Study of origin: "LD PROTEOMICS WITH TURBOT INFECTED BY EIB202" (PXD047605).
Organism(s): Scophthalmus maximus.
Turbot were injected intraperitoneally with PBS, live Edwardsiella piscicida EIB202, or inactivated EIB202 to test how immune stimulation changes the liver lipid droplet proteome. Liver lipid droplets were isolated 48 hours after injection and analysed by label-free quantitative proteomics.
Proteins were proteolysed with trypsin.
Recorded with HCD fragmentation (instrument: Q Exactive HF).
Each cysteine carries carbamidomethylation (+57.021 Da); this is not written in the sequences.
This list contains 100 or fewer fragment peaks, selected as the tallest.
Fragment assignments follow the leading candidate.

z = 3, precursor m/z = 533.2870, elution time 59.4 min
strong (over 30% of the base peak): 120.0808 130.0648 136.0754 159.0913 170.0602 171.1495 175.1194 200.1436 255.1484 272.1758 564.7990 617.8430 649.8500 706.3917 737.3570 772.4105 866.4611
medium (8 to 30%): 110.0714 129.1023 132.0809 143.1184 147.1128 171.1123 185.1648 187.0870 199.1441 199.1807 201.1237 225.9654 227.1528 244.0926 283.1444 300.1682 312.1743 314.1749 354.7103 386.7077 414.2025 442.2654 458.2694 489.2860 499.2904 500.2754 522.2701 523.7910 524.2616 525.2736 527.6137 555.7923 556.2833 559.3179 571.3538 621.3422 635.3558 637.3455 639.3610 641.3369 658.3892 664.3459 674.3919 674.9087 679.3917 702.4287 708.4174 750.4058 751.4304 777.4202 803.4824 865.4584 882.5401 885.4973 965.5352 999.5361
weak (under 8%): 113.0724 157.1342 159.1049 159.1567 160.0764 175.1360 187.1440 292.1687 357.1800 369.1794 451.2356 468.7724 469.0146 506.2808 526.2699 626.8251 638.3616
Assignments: 175.1194 (y_1), 522.2701 (y_4), 635.3558 (y_5), 772.4105 (y_6), 386.7077 (y_6(2+)), 885.4973 (y_7), 999.5361 (y_8), 500.2754 (y_8(2+)), 564.7990 (y_9(2+)), 621.3422 (y_10(2+)), 649.8500 (y_11(2+)), 706.3917 (y_12(2+)), 300.1682 (b_2), 458.2694 (y_4-64), 571.3538 (y_5-64), 708.4174 (y_6-64), 354.7103 (y_6-64(2+)), 555.7923 (y_9-18(2+)), 556.2833 (y_9-17(2+)), 641.3369 (y_11-17(2+)), 674.3919 (y_12-64(2+)), 272.1758 (a_2), 527.6137 (precursor-17(3+)), 357.1800 (int(LEN)), 414.2025 (int(GLEN)), 110.0714 (imm. H), 159.0913 (imm. W)
Call: WLGLENIHLM[+15.9949]SLR - 0.99
Modifications: oxidation on M10; Molecular formula: C72H116N20O19S; Theoretical neutral mass: 1596.8446 Da; Precursor error: -3.4 ppm; Matched intensity: 42%; Measured neutral mass: 1596.839 Da